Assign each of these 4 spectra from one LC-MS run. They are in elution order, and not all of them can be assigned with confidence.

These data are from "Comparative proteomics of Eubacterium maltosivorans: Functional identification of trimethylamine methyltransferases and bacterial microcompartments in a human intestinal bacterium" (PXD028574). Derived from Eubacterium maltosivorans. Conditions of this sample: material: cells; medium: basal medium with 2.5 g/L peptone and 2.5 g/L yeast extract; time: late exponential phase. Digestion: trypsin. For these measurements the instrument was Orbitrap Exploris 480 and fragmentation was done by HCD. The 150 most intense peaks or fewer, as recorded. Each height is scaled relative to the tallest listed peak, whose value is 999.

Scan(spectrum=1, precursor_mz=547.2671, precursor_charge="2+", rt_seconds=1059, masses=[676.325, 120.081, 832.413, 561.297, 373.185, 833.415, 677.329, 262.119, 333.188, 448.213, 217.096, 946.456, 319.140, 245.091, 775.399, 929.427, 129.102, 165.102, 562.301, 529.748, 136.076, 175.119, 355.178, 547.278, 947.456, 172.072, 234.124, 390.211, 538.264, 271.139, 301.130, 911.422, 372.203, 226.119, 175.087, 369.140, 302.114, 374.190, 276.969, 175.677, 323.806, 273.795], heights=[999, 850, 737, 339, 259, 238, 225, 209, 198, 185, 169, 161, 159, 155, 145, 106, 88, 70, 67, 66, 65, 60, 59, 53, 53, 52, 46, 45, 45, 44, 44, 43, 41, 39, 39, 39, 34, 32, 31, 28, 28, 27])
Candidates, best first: {"FNGVDLDSAR": 0.99}
Peak identities:
| m/z | ion |
|---|---|
| 676.325 | y6 |
| 120.081 | immonium F |
| 832.413 | y8 |
| 561.297 | y5 |
| 833.415 | y8 isotope |
| 677.329 | y6 isotope |
| 262.119 | b2 |
| 333.188 | y3 |
| 448.213 | y4 |
| 946.456 | y9 |
| 319.140 | b3 |
| 245.091 | b2-NH3 |
| 775.399 | y7 |
| 929.427 | y9-NH3 |
| 562.301 | y5 isotope |
| 175.119 | y1 |
| 947.456 | y9 isotope |
| 172.072 | internal-NG |
| 234.124 | a2 |
| 538.264 | prec-H2O++ |
| 271.139 | internal-NGV |
| 301.130 | b3-H2O |
| 302.114 | b3-NH3 |

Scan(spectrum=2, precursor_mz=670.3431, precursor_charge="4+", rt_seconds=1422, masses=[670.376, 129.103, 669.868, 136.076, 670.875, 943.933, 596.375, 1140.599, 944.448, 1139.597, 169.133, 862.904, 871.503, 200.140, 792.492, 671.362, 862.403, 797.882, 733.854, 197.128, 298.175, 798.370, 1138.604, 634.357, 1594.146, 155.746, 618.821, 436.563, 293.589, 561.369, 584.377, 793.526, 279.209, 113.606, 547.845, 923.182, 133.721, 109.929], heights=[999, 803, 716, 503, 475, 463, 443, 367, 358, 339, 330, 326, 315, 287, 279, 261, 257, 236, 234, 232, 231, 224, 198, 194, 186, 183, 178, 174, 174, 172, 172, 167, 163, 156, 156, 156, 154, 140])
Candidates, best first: {"AKPVTVPVYEENDYKIQAEDIEK": 0.90}
Peak identities:
| m/z | ion |
|---|---|
| 129.103 | y1-H2O |
| 136.076 | immonium Y |
| 943.933 | y15++ |
| 596.375 | b6 |
| 862.904 | y14++ isotope |
| 200.140 | b2 |
| 792.492 | b8 |
| 862.403 | y14++ |
| 797.882 | y13++ |
| 298.175 | internal-PVT |
| 618.821 | y10++ |

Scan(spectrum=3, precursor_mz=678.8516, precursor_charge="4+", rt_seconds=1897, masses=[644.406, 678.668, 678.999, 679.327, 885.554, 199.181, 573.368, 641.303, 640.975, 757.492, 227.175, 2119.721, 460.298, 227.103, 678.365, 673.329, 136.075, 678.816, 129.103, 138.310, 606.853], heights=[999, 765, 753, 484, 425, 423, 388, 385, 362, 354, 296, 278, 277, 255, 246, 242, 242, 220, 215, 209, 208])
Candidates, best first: {"IIAEYQTHEGDTGSPEVQIAILTAR": 0.60}
Peak identities:
| m/z | ion |
|---|---|
| 644.406 | y6 |
| 885.554 | y8 |
| 199.181 | a2 |
| 573.368 | y5 |
| 757.492 | y7 |
| 227.175 | b2 |
| 227.103 | internal-PE |
| 136.075 | immonium Y |

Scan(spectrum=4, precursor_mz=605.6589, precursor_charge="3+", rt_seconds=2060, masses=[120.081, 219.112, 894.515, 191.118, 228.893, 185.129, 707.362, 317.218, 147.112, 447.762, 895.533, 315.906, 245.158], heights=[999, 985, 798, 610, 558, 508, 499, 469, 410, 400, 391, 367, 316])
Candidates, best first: {"FAIAAGAGDFPHMVIAVK": 0.60}
Peak identities:
| m/z | ion |
|---|---|
| 120.081 | immonium F |
| 219.112 | b2 |
| 894.515 | y8 |
| 191.118 | a2 |
| 185.129 | internal-AI |
| 317.218 | y3 |
| 147.112 | y1 |
| 447.762 | y8++ |